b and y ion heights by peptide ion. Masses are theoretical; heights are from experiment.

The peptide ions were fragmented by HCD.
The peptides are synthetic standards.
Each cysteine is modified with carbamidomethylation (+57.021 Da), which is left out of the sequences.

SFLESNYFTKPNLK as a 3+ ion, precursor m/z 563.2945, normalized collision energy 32
147.113 / 250 y1+
235.108 / 999 b2+
260.197 / 160 y2+
348.192 / 100 b3+
350.721 / 20 y6++
374.240 / 40 y3+
424.255 / 100 y7++
471.293 / 929 y4+
477.234 / 20 b4+
505.787 / 140 y8++
562.809 / 170 y9++
599.388 / 210 y5+
606.325 / 809 y10++
670.846 / 769 y11++
700.435 / 490 y6+
727.388 / 899 y12++
800.922 / 20 y13++
847.504 / 559 y7+
1010.567 / 180 y8+
1124.610 / 60 y9+
1211.642 / 170 y10+
1340.684 / 20 y11+

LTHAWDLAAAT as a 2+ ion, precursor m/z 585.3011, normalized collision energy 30
120.066 / 729 y1+
191.103 / 470 y2+
215.139 / 30 b2+
352.198 / 170 b3+
362.674 / 50 b6++
419.216 / 130 b7++
423.235 / 230 b4+
454.735 / 300 b8++
490.253 / 160 b9++
609.314 / 120 b5+
724.341 / 470 b6+
837.425 / 480 b7+
908.462 / 999 b8+
979.500 / 729 b9+
1050.537 / 90 b10+

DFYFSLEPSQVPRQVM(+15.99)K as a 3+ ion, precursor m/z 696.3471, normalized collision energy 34
147.113 / 90 y1+
263.103 / 699 b2+
294.148 / 120 y2+
393.217 / 10 y3+
426.166 / 280 b3+
501.282 / 30 y8++
521.275 / 20 y4+
544.798 / 50 y9++
573.234 / 20 b4+
593.324 / 999 y10++
657.845 / 130 y11++
677.376 / 20 y5+
714.387 / 60 y12++
757.903 / 230 y13++
774.429 / 490 y6+
831.438 / 110 y14++
873.497 / 110 y7+
912.969 / 30 y15++
1001.556 / 50 y8+
1088.588 / 80 y9+
1185.641 / 410 y10+
1314.683 / 30 y11+

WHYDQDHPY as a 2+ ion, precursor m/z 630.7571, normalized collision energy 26
279.134 / 879 y2+
324.146 / 839 b2+
416.193 / 60 y3+
469.188 / 30 y7++
487.209 / 110 b3+
491.694 / 90 b7++
531.220 / 30 y4+
537.717 / 809 y8++
540.220 / 30 b8++
602.236 / 50 b4+
730.294 / 20 b5+
774.305 / 170 y6+
845.321 / 80 b6+
937.369 / 999 y7+
982.380 / 360 b7+
1074.427 / 80 y8+

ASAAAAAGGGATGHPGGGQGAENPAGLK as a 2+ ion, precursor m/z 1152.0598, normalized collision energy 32
230.114 / 70 b3+
301.151 / 160 b4+
317.218 / 230 y3+
372.188 / 180 b5+
443.225 / 170 b6+
485.308 / 470 y5+
514.262 / 80 b7+
599.351 / 130 y6+
856.452 / 80 y9+
866.922 / 130 y20++
895.432 / 210 y21++
914.433 / 100 b13+
966.470 / 190 y23++
1037.507 / 100 y25++
1051.492 / 639 b14+
1252.628 / 999 y14+
1389.687 / 80 y15+
1446.708 / 100 y16+
1447.667 / 200 b19+
1547.756 / 90 y17+
1704.768 / 90 b22+
1789.858 / 180 y21+
1818.811 / 200 b23+

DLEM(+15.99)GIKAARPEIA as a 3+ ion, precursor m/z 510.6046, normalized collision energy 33
203.139 / 50 y2+
229.118 / 230 b2+
358.161 / 40 b3+
428.256 / 100 y8++
429.234 / 50 y4+
484.798 / 10 y9++
513.309 / 110 y10++
551.290 / 30 b10++
562.218 / 20 b5+
585.336 / 60 y5+
586.826 / 290 y11++
651.348 / 999 y12++
656.373 / 140 y6+
664.337 / 180 b12++
707.890 / 80 y13++
720.879 / 30 b13++
727.410 / 270 y7+
855.505 / 190 y8+
968.589 / 10 y9+
1025.610 / 60 y10+